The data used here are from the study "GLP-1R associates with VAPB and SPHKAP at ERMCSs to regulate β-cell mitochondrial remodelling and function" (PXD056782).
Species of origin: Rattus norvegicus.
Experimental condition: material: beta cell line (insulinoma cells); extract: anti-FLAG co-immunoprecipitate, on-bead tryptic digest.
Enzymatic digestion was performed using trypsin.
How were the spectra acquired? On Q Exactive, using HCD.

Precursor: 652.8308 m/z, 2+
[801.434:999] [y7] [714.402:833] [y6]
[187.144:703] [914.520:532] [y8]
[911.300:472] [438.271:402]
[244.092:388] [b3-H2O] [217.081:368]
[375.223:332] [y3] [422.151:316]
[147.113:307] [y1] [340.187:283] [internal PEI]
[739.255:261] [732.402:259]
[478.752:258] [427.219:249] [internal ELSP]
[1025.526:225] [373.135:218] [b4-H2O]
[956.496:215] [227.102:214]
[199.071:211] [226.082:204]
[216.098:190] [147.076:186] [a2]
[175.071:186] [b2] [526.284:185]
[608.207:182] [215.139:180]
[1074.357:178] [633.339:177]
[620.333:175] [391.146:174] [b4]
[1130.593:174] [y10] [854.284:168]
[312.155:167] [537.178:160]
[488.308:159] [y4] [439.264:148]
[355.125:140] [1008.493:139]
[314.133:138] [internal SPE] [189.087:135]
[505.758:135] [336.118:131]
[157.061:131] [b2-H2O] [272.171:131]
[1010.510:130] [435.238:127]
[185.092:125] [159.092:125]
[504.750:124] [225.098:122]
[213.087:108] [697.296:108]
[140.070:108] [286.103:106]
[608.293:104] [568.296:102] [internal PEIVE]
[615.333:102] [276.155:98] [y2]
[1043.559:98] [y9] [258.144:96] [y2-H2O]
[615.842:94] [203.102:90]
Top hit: SSSELSPEIVEK
Confidence: high, 99%
PTMs: none
Elemental formula: C55H93N13O23
Calculated mass: 1303.6507 Da
Precursor mass error: -2.8 ppm
Bond coverage: 9 of 11
Observed mass: 1303.647 Da